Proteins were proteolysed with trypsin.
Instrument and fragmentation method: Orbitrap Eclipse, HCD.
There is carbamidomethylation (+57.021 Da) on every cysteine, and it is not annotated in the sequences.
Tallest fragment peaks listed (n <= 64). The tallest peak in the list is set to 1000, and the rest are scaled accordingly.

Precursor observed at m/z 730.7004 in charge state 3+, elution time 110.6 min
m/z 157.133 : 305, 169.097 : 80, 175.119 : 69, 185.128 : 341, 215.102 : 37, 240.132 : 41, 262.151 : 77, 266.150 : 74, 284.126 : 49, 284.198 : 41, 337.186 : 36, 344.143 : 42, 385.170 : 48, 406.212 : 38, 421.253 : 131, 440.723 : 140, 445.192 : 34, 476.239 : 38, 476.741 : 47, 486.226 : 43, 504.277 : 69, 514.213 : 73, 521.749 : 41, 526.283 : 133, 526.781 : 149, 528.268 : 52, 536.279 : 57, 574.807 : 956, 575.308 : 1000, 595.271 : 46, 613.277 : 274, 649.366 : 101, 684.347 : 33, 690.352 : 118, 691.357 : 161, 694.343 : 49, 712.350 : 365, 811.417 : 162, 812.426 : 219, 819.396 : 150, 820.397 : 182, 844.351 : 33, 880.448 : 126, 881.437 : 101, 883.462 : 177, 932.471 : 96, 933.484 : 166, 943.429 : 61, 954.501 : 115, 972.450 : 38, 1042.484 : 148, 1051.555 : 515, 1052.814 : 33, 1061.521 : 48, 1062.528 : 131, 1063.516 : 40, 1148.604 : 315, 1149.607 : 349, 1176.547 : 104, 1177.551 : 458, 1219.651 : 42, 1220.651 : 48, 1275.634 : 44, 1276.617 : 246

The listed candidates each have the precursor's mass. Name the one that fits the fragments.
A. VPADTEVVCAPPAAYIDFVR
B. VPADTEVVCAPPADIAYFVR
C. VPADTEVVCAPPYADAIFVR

VPADTEVVCAPPAAYIDFVR (A).

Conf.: 99%
Peak identities:
int(PA) 169.097
y1+ 175.119
int(PAA) 240.132
int(APP) 266.150
int(PAD) 284.126
int(APPA) 337.186
int(PADT) 385.170
y3+ 421.253
int(DTEV) 445.192
int(PADTE) 514.213
y9++ 526.283
y9++ isotope 526.781
y4+ 536.279
y10++ 574.807
y10++ isotope 575.308
b6-H2O+ 595.271
b6+ 613.277
y5+ 649.366
b7-H2O+ 694.343
b7+ 712.350
b8+ 811.417
y6+ 812.426
y7+ 883.462
y8+ 954.501
b10+ 1042.484
y9+ 1051.555
y10+ 1148.604
y10+ isotope 1149.607
y11+ 1219.651
y11+ isotope 1220.651
Looks chimeric with: ALVDELEWEISR (2+, m/z 730.37): b2+ 185.128, y2+ 262.151, b3+ 284.198, y4+ 504.277, b5+ 528.268, y5+ 690.352, y6+ 819.396, y8+ 1061.521, y9+ 1176.547